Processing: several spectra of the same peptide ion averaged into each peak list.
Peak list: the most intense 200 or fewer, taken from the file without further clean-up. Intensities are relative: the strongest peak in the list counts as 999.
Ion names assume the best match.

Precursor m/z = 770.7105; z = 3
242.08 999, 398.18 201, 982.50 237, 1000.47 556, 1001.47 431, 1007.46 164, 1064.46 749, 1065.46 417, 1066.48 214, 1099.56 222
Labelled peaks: y9 1007.46, y10 +G 1064.46, b3 +AVA 242.08, b11 1000.47, b11-H2O 982.50, a5 398.18, b11 isotope 1001.47, y10 isotope 1065.46
Match: AVAAISAGN(+0.98)DEFVGTM(+15.99)IAEAIDK
Posterior probability: 60%
Next best: something unlisted, 40%

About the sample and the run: Species of origin: Zea mays. The fragmentation method was HCD. Low-resolution MS/MS; allow 0.5 m/z on fragment masses.